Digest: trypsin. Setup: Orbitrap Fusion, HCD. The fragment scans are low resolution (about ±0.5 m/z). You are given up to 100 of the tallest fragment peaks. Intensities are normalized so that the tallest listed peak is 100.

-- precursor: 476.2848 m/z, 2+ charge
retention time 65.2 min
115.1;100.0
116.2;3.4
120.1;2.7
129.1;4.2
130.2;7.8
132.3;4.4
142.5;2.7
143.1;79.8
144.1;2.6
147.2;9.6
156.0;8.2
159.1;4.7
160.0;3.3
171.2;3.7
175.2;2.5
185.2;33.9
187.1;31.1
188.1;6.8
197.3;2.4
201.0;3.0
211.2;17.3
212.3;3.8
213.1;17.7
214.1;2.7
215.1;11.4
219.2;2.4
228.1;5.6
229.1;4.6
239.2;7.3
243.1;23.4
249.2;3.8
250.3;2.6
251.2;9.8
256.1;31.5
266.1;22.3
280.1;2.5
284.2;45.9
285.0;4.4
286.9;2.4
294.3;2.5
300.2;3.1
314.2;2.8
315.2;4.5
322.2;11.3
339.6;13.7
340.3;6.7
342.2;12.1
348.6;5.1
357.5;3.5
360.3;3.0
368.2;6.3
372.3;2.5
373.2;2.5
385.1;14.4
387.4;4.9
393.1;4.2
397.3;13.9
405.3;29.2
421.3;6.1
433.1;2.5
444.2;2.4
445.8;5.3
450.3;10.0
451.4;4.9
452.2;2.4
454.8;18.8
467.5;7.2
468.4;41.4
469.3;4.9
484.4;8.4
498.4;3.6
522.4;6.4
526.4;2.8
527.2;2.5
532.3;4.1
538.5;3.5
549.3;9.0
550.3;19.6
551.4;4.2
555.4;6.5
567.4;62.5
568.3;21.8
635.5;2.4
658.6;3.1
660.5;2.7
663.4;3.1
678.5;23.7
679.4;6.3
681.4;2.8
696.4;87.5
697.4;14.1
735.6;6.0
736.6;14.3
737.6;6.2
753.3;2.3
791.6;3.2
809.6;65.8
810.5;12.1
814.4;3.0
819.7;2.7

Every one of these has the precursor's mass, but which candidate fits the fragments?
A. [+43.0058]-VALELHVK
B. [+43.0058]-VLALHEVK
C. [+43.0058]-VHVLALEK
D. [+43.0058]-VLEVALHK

D
Matched b and y ions stand at 5 for A, 7 for B, 6 for C and 14 for D.

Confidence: 85%
Peaks accounted for: 115.1 -> a1 | 696.4 -> y6 | 143.1 -> b1 | 809.6 -> y7 | 567.4 -> y5 | 284.2 -> y2 or y5²⁺ | 468.4 -> y4 | 256.1 -> b2 | 405.3 -> y7²⁺ | 568.3 -> y5+i | 550.3 -> y5-NH3 | 385.1 -> b3 | 697.4 -> y6+i | 397.3 -> y3 | 810.5 -> y7+i | 450.3 -> y4-H2O | 147.2 -> y1 | 484.4 -> b4 | 555.4 -> b5 | 228.1 -> a2 | 469.3 -> y4+i | 129.1 -> y1-H2O | 551.4 -> y5-NH3+i